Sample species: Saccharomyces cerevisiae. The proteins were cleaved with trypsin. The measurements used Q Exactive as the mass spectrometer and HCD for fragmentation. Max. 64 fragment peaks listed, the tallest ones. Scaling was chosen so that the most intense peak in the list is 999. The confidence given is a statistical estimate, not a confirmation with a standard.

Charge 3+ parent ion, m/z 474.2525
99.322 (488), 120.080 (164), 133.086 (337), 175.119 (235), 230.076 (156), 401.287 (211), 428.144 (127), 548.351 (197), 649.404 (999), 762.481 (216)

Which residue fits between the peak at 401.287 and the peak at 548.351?
Gap 147.064: phenylalanine (F), residue mass 147.068.

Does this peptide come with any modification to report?
Negative.

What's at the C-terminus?
Residue: arginine (R).

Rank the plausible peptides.
NDSQDVITFLLR, 0.99

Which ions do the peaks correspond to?
175.119 y1
401.287 y3
548.351 y4
649.404 y5
762.481 y6
230.076 b2
428.144 b4-NH3
120.080 imm(F)

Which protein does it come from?
Protein CAF40 (CAF40, P53829), residues 233 to 244.

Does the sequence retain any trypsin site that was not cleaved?
No, none.